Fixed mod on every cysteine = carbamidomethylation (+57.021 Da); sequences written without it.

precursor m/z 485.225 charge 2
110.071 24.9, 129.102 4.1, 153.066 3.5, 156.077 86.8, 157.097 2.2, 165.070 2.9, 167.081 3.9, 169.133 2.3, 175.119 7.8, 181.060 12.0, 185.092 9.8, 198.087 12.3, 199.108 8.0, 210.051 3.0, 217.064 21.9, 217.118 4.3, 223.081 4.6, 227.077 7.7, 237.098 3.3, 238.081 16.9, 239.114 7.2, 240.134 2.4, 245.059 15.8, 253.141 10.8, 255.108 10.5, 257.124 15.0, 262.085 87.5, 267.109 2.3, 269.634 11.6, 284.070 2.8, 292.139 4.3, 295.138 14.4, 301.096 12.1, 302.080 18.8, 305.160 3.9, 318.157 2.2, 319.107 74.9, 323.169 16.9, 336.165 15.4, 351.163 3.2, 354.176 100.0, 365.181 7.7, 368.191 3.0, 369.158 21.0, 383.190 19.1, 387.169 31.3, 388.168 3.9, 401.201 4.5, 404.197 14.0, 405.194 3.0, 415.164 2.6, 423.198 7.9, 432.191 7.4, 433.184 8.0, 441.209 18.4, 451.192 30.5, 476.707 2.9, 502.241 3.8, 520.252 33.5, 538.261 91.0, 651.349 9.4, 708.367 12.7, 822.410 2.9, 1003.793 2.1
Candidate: M[+15.9949]NGLPSPTH 0.99
Modified residues: oxidation on M1; Molecular formula: C40H64N12O14S; Protein match: Neuronal migration protein doublecortin (DCX, O43602); Location: 23-31; Protein's organism: Homo sapiens; Precursor neutral mass: 968.435 Da; Order taken from the database: none
Assignments: 110.071 is imm(H), 156.077 is y1, 157.097 is internal PS-CO, 167.081 is internal PS-H2O, 185.092 is internal PS, 198.087 is b2-CH4SO, 199.108 is internal PT, 239.114 is y2-H2O, 245.059 is b2-NH3, 255.108 is b3-CH4SO, 257.124 is y2, 262.085 is b2, 269.634 is y5²⁺, 301.096 is b3-H2O, 302.080 is b3-NH3, 319.107 is b3, 336.165 is y3-H2O, 354.176 is y3, 368.191 is b4-CH4SO, 383.190 is internal PSPT, 404.197 is a4, 415.164 is b4-NH3, 423.198 is y4-H2O, 432.191 is b4, 441.209 is y4, 520.252 is y5-H2O, 538.261 is y5, 651.349 is y6, 708.367 is y7, 822.410 is y8

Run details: The sample was prepared from Homo sapiens. How were the ions fragmented? By HCD.